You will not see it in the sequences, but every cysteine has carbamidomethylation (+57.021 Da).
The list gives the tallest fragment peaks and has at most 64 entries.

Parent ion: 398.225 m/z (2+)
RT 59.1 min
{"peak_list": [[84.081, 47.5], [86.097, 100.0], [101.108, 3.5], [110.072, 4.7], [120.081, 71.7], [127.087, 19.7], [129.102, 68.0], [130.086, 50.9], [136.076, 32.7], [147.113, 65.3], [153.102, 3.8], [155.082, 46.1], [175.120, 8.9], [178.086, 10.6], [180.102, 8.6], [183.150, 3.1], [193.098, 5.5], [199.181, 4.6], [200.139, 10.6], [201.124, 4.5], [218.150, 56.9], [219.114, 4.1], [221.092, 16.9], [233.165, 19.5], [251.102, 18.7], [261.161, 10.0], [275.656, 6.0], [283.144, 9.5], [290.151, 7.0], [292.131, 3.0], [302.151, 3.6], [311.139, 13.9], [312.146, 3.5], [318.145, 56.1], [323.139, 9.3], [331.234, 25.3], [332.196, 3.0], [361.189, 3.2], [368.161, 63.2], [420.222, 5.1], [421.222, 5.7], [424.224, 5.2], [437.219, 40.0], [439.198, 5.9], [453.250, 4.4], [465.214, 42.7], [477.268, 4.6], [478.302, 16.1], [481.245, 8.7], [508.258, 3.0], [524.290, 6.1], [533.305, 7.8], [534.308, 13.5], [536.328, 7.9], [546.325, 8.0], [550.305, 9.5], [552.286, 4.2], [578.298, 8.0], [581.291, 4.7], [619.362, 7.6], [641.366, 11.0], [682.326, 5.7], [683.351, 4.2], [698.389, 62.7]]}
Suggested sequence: PGYFIAK 0.99
Modifications: none
Chemical formula: C40H58N8O9
Intensity explained: 84%
Bond coverage: 6 of 6
Protein: Alpha-1,4 glucan phosphorylase (100144545, B2CMB5)
Position in protein: 611-617
Species: Bombyx mori
Precursor neutral mass: 794.435 Da
Peptide ends: one end was not made by the enzyme
Ions assigned: 86.097 [imm. L/I] | 120.081 [imm. F] | 129.102 [y1-H2O] | 147.113 [y1] | 368.161 [int. GYF] | 698.389 [y6] | 218.150 [y2] | 318.145 [b3] | 130.086 [y1-NH3] | 84.081 [imm. K-NH3] | 155.082 [b2] | 465.214 [b4] | 437.219 [a4] | 136.076 [imm. Y] | 331.234 [y3] | 127.087 [a2] | 233.165 [int. FI-CO] | 221.092 [int. GY] | 478.302 [y4] | 311.139 [int. YF] | 641.366 [y5] | 200.139 [y2-H2O] | 261.161 [int. FI] | 550.305 [a5] | 283.144 [int. YF-CO] | 481.245 [int. GYFI] | 578.298 [b5] | 290.151 [a3] | 193.098 [int. GY-CO] | 424.224 [int. YFI] | 201.124 [y2-NH3] | 101.108 [imm. K] | 332.196 [int. FIA]

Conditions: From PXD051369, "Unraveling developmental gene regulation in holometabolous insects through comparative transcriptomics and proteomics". This one is from Bombyx mori. The proteins underwent trypsin digestion. Tandem mass spectra were obtained on Orbitrap Exploris 480 by means of HCD fragmentation.